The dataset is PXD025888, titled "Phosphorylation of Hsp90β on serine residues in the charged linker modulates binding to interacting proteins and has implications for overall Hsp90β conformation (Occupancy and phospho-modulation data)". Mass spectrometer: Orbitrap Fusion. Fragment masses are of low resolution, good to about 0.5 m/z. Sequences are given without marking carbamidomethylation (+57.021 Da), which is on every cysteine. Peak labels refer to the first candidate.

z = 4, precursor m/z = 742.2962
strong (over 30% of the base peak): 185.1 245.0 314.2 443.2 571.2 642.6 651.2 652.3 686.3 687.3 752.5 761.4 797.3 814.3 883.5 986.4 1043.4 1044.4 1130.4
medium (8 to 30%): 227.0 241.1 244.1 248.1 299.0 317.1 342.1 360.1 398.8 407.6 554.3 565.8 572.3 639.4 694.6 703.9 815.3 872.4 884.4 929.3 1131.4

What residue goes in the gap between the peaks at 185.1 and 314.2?
Peak-to-peak difference 129.1; matches glutamate (E), residue mass 129.0.

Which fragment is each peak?
y1 = 185.1 | y2 = 314.2 | y3 = 443.2 | y4 = 571.2 | y5 = 686.3 | y6 = 814.3 | y6^2 = 407.6 | y7 = 929.3 | y8 = 986.4 | y9 = 1043.4 | y10 = 1130.4 | b10^2 = 639.4 | b11^2 = 703.9 | b12^2 = 761.4 | b14^2 = 883.5 | y4-NH3 = 554.3 | y6-NH3 = 797.3 | b2-H2O = 248.1 | b7-H2O = 872.4 | b12-H2O^2 = 752.5 | y10^2 or b9-H2O^2 = 565.8 | y4 M+1 = 572.3 | y5 M+1 = 687.3 | y6 M+1 = 815.3 | y9 M+1 = 1044.4

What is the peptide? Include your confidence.
EK[Label:13C(6)15N(2)]EK[Label:13C(6)15N(2)]EDDEEEEDEDASGGDQDQEER[Label:13C(6)15N(4)]
Probability correct: 99%

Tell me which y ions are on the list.
y1, y2, y3, y4, y5, y6, y7, y8, y9 and y10.

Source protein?
Double-strand-break repair protein rad21 homolog (RAD21, O60216), residues 530 to 554.

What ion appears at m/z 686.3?
mz=686.3; ion=y5; description=the last 5 residues (DQEER), charge 1+